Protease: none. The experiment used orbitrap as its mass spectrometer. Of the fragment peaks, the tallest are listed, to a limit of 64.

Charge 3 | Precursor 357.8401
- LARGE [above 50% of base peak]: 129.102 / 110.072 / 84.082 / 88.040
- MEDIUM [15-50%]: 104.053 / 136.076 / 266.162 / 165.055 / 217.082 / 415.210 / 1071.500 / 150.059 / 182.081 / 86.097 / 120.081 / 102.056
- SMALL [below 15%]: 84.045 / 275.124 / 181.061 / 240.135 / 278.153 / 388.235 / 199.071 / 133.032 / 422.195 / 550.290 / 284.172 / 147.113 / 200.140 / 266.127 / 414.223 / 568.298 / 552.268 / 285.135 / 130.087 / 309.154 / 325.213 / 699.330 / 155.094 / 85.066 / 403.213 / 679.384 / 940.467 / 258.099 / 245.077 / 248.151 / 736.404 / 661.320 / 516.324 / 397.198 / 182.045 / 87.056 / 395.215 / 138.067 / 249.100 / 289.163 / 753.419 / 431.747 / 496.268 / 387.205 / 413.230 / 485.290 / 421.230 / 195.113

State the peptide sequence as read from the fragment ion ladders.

The uncharged mass of the precursor at m/z 357.8401 (3+) is 1070.498 Da.

y series, read from the C-terminus, starting from water plus a proton (19.018):
y1 150.059: +131.041 = M
y2 278.153: +128.094 = K
y3 415.210: +137.057 = H
y4 552.268: +137.058 = H
y5 699.330: +147.062 = F
Between the last y ion and the whole peptide (MH+): 372.18 = perhaps W + W

What the steps support is <gap 372.18>FHHKM; they leave the rest open.

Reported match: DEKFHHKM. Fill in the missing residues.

- DEK: calculated 372.164, observed 372.18
Total: 1070.497 Da calculated, 1070.498 Da from the precursor.

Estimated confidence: very strong
Labelled peaks:
84.045: Imm-E-H2O
84.082: Imm-K-NH3
88.040: a1
102.056: Imm-E
104.053: Imm-M
110.072: Imm-H
120.081: Imm-F
150.059: y1
217.082: a2
245.077: b2
278.153: y2
397.198: y3-H2O
413.230: int(KFH)
414.223: y6^2
415.210: y3
422.195: int(FHH)
550.290: int(KFHH)
552.268: y4
699.330: y5
1071.500: p